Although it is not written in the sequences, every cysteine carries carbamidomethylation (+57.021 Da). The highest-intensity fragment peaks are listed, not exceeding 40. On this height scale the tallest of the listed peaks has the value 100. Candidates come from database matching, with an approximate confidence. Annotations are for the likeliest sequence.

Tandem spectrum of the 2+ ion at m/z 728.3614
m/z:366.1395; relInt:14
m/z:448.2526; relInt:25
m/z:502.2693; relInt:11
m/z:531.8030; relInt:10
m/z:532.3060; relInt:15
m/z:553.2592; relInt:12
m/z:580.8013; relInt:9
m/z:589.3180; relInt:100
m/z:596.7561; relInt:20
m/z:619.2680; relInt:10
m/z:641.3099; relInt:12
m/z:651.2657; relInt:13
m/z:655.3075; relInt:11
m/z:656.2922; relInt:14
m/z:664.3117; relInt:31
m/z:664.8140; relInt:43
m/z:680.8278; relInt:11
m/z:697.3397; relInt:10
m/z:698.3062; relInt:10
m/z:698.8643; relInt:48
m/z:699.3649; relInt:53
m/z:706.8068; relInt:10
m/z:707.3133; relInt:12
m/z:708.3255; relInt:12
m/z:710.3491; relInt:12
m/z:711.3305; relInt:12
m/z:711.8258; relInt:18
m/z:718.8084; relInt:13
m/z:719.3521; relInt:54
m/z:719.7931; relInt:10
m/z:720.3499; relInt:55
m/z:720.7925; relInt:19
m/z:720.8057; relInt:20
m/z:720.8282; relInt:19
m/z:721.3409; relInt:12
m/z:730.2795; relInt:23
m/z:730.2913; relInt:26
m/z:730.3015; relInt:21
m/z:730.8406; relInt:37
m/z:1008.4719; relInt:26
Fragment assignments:
589.3180	y10(2+)
719.3521	prec-18(2+)
1008.4719	b8
448.2526	y4
651.2657	b5
553.2592	b9(2+)
655.3075	b11(2+)
531.8030	y9(2+)
580.8013	y10-17(2+)
Candidates:
  YDDRTTQKPGFK (firm, 99%)
Mods: none
Monoisotopic mass: 1454.7154 Da
Mass error: -4.9 ppm
Explained intensity: 29%
Bonds covered: 6 of 11
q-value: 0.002
Precursor neutral mass: 1454.708 Da
Order not shown by the fragments: Y1-D2, R4-T5, T6-K8, G10-F11

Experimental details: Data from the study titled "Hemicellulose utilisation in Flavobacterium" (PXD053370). Taxonomy: Flavobacterium sp. F52. Conditions of this sample: material: whole cells; medium: minimal A medium with glucose. Cleavage enzyme: trypsin. The spectra were recorded on Orbitrap Fusion.